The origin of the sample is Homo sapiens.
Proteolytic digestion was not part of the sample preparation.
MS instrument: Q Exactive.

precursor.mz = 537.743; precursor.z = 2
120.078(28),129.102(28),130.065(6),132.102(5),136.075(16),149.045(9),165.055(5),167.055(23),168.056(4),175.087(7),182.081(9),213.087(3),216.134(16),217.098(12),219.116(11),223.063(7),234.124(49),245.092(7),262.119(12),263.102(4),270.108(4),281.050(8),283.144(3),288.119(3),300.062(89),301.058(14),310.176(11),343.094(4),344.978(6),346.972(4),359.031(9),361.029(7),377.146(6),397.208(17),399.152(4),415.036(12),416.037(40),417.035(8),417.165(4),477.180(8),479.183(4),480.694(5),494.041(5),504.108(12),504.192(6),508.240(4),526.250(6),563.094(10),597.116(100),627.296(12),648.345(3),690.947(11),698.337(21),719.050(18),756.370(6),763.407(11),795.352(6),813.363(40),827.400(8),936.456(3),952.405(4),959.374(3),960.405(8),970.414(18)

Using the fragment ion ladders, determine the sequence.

A neutral mass of 1073.471 Da follows from the precursor at m/z 537.743 with charge 2+.

Beginning at water plus a proton (19.018), read the y ions from the C-terminus:
y1 182.081: +163.063 = Y
y2 310.176: +128.095 = K
y3 397.208: +87.032 = S
y4 526.250: +129.042 = E
y5 627.296: +101.046 = T
y6 698.337: +71.041 = A
y7 813.363: +115.026 = D
From the final y ion to the whole peptide (MH+): 261.12 = possibly F + N

Take a proton (1.007) as the start and read the b series from the N-terminus:
b2 262.119: +261.112 = possibly F + N
b3 377.146: +115.027 = D

Combined: [261.112 Da]DATESKY. These steps give only the mass of each gap.

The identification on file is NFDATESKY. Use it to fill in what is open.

NF accounts for the 261.112 gap (calc. 261.111).
Total: 1073.467 Da calculated, 1073.471 Da from the precursor.

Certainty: 99%
Fragment annotation:
182.081: y1
310.176: y2
397.208: y3
526.250: y4
627.296: y5
698.337: y6
813.363: y7
262.119: b2
377.146: b3
508.240: y4-H2O
795.352: y7-H2O
245.092: b2-NH3
234.124: a2
270.108: internal-DAT-H2O
288.119: internal-DAT
417.165: internal-DATE
136.075: imm Y